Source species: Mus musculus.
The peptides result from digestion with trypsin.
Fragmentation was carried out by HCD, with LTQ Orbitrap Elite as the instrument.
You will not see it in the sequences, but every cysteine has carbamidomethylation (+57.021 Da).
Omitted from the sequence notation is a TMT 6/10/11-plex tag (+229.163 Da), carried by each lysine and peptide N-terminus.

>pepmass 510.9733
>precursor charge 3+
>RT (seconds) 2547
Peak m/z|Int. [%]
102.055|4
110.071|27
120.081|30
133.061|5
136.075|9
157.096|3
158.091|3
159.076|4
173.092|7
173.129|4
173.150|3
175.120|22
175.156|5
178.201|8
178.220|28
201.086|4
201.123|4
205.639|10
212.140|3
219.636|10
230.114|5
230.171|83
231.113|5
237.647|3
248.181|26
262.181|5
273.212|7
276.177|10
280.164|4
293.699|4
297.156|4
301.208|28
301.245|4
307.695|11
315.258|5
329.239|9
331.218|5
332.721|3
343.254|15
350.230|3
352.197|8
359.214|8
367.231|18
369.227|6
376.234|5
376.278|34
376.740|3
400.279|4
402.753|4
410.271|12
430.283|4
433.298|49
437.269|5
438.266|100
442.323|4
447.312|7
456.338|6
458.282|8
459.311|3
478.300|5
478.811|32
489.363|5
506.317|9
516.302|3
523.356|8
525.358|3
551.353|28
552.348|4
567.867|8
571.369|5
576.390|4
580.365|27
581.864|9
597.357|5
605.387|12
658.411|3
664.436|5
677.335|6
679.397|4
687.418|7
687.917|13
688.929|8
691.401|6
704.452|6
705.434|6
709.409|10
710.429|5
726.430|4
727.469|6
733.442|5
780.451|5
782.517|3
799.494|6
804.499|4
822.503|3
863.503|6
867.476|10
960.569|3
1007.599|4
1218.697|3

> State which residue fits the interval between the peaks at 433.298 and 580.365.
The two peaks differ by 147.067; this matches phenylalanine (F), residue mass 147.068.

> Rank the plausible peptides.
AHILSAEFGK
Conf.: 99%

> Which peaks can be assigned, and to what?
[(102.055, "imm. E"), (110.071, "imm. H"), (120.081, "imm. F"), (159.076, "int(SA)"), (173.092, "int(AE-CO)"), (173.129, "int(LS-CO)"), (201.086, "int(AE)"), (201.123, "int(LS)"), (219.636, "b2^2"), (230.171, "intact tag"), (273.212, "a1"), (276.177, "b3^2"), (301.208, "b1"), (332.721, "b4^2"), (367.231, "b5-H2O^2"), (376.234, "b5^2"), (376.278, "y1"), (402.753, "b6-H2O^2"), (410.271, "a2"), (433.298, "y2"), (438.266, "b2"), (523.356, "a3"), (551.353, "b3"), (580.365, "y3"), (664.436, "b4"), (691.401, "y4-H2O"), (709.409, "y4"), (780.451, "y5"), (804.499, "b6-H2O"), (822.503, "b6"), (867.476, "y6")]

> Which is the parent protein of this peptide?
Spectrin beta chain, erythrocytic (Sptb, P15508), residues 541 to 550.

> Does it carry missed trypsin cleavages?
No missed sites.

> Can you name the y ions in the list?
y1, y2, y3, y4, y5 and y6.

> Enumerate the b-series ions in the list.
b1, b2, b3, b4, b5 and b6.